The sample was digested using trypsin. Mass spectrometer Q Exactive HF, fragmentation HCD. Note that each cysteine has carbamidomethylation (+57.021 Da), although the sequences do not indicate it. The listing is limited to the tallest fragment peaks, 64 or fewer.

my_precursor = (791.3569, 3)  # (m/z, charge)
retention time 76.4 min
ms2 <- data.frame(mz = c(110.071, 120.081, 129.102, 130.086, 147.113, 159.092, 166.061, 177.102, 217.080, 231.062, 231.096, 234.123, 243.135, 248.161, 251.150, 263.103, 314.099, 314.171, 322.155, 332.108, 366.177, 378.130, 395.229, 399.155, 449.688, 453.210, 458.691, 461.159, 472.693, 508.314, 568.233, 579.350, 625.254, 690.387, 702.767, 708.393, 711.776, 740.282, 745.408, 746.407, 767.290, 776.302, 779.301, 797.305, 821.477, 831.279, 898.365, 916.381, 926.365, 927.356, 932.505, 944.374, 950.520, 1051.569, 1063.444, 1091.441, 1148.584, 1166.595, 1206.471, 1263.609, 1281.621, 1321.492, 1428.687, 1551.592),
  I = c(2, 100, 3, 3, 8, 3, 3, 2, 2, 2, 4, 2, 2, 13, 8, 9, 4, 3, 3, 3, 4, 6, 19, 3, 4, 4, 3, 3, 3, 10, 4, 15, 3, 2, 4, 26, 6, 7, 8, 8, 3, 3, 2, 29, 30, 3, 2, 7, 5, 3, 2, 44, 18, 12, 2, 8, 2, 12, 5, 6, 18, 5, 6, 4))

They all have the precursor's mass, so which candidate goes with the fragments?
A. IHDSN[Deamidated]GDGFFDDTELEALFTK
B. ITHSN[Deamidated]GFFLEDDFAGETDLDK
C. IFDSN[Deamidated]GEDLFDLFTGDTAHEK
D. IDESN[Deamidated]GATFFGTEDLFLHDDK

IHDSN[Deamidated]GDGFFDDTELEALFTK, candidate A.

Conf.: 98%
Peak labels: 147.11: y1+, 248.16: y2+, 395.23: y3+, 508.31: y4+, 579.35: y5+, 708.39: y6+, 821.48: y7+, 950.52: y8+, 1051.57: y9+, 1166.60: y10+, 1281.62: y11+, 1428.69: y12+, 251.15: b2+, 366.18: b3+, 453.21: b4+, 568.23: b5+, 625.25: b6+, 740.28: b7+, 797.31: b8+, 399.16: b8++, 944.37: b9+, 472.69: b9++, 1091.44: b10+, 1206.47: b11+, 1321.49: b12+, 711.78: b13++, 1551.59: b14+, 776.30: b14++, 129.10: y1-H2O+, 130.09: y1-NH3+, 690.39: y6-H2O+, 932.51: y8-H2O+, 1148.58: y10-H2O+, 1263.61: y11-H2O+, 779.30: b8-H2O+, 926.37: b9-H2O+, 927.36: b9-NH3+, 702.77: b13-H2O++, 767.29: b14-H2O++, 916.38: a9+, 1063.44: a10+, 217.08: internal-DT, 231.06: internal-DD, 231.10: internal-TE, 243.14: internal-EL, 263.10: internal-FD, 314.10: internal-DDT-H2O, 314.17: internal-LEA, 332.11: internal-DDT, 378.13: internal-FDD, 110.07: immonium H, 120.08: immonium F